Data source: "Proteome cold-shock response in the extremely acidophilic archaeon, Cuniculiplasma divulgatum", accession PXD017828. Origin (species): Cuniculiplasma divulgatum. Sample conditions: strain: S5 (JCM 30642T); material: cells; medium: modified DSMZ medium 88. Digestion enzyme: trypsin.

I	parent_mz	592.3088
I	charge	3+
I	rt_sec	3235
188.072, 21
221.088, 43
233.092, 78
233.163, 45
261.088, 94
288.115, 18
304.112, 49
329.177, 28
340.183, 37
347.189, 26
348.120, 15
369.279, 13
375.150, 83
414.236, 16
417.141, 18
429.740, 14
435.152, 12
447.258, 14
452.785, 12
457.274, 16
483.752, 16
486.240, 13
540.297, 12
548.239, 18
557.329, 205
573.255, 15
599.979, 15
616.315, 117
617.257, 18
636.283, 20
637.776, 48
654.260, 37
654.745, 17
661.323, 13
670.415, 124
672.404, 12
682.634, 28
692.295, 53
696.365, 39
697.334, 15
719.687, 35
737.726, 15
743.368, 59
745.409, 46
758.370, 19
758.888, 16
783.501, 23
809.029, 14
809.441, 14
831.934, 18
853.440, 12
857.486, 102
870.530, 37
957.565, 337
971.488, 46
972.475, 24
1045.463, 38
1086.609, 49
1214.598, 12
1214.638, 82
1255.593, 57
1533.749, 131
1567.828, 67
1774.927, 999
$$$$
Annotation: 696.365 [y6], 809.441 [y7], 1533.749 [y13], 483.752 [b8(2+)], 540.297 [b9(2+)], 758.370 [y13-H2O(2+)], 1774.927 [prec]
Candidate peptides:
  LKESEIEHIVETGYK (60%)
Observed mass: 1773.905 Da